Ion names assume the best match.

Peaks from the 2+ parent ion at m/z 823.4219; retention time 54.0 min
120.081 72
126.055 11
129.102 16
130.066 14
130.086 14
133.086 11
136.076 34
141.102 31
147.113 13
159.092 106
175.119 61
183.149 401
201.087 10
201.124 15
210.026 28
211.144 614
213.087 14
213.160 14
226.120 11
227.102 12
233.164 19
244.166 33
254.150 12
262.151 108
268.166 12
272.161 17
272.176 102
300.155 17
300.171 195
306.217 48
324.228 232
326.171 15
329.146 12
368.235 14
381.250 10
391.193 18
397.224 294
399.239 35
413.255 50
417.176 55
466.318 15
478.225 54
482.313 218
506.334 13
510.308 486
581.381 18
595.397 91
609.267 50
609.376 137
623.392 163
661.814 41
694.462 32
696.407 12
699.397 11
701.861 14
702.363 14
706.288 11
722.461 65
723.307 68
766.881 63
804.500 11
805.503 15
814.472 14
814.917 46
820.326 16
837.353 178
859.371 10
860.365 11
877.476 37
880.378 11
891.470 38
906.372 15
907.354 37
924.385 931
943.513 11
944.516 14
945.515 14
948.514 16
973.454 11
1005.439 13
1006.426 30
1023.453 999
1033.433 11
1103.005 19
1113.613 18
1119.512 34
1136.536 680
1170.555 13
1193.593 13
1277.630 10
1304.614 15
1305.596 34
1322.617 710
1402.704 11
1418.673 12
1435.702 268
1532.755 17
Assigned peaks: W immonium (159.092); y1 (175.119); a2 (183.149); b2 (211.144); LV internal (213.160); y2 (262.151); IW-CO internal (272.176); IW internal (300.171); b3-H2O (306.217); b3 (324.228); y3 (391.193); PIW internal (397.224); WLV internal (399.239); IWL internal (413.255); y4 (478.225); a4 (482.313); b4 (510.308); a5 (595.397); y5 (609.267); PIWLV internal (609.376); b5 (623.392); y11^2 (661.814); a6 (694.462); PIWLVS internal (696.407); y6-NH3 (706.288); b6 (722.461); y6 (723.307); y13^2 (766.881); p-NH3^2 (814.917); y7-NH3 (820.326); y7 (837.353); y8-H2O (906.372); y8-NH3 (907.354); y8 (924.385); y9-H2O (1005.439); y9-NH3 (1006.426); y9 (1023.453); y10-NH3 (1119.512); y10 (1136.536); y11-H2O (1304.614); y11-NH3 (1305.596); y11 (1322.617); y12-NH3 (1418.673); y12 (1435.702); y13 (1532.755)
Matches:
1) LPIWLVSNNMSESR | 0.99
Formula: C72H116N20O22S
Calculated monoisotopic mass: 1644.8294 Da
Mass error: -0.1 ppm
Intensity explained: 90%
Cleavages seen: 13 of 13
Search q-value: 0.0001
Protein's organism: Synechocystis sp.
Stretches of unproven order: none

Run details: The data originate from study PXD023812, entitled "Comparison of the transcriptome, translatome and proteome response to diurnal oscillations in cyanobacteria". Sample source (organism): Synechocystis sp. PCC 6803 substr. GT-I. Experimental condition: strain: PCC 6803 substrain GT-I; material: cells; medium: BG-11; setting: turbidostat photobioreactor, artificial day-night light regime, 7% CO2. Protease: trypsin. Mass spectrometer Q Exactive HF, fragmentation HCD.